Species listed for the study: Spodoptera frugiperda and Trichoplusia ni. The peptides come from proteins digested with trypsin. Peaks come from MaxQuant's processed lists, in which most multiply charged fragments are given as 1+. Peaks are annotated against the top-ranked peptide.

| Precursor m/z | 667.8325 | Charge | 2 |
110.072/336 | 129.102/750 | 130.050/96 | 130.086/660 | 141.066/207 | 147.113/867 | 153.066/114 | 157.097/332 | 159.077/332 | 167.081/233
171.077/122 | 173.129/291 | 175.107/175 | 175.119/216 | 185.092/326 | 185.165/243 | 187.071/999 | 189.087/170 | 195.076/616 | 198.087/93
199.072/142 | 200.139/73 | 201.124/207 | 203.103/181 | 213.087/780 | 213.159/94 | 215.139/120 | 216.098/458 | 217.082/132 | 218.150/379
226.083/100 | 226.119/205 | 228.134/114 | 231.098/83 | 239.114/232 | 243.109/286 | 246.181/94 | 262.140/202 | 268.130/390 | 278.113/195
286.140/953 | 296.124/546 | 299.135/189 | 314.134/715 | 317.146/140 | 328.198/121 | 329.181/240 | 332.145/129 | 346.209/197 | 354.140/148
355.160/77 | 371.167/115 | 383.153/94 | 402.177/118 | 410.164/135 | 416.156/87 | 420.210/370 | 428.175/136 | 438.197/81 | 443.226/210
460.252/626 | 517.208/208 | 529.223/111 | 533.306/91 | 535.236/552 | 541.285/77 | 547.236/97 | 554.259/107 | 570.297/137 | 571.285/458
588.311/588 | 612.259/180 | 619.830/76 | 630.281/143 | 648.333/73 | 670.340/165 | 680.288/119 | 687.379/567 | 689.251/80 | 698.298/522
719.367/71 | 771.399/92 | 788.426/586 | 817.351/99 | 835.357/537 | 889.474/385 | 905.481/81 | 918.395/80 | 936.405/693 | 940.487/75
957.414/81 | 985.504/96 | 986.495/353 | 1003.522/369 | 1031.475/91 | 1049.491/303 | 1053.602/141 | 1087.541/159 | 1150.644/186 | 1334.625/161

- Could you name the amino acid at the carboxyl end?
  Lysine, written K.

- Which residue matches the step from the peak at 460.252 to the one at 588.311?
  Gap of 128.059 observed, consistent with residue mass 128.059 for glutamine (Q).

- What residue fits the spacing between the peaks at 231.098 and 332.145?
  gap=101.047; residue=threonine (T); residue mass=101.048

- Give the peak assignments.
  129.102 (y1-H2O) | 130.050 (b1) | 130.086 (y1-NH3) | 147.113 (y1) | 200.139 (y2-H2O) | 201.124 (y2-NH3) | 203.103 (a2) | 213.087 (b2-H2O) | 218.150 (y2) | 231.098 (b2) | 299.135 (int TTN-H2O) | 314.134 (b3-H2O) | 317.146 (int TTN) | 328.198 (y3-H2O) | 329.181 (y3-NH3) | 332.145 (b3) | 346.209 (y3) | 371.167 (int QNQ) | 428.175 (b4-H2O) | 443.226 (y4-NH3) | 460.252 (y4) | 529.223 (b5-H2O) | 547.236 (b5) | 571.285 (y5-NH3) | 588.311 (y5) | 687.379 (y6) | 771.399 (y7-NH3) | 788.426 (y7) | 889.474 (y8) | 985.504 (y9-H2O) | 986.495 (y9-NH3) | 1003.522 (y9) | 1087.541 (y10-NH3)

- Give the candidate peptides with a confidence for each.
  - (ac)-STTNTTVQNQAK | 0.99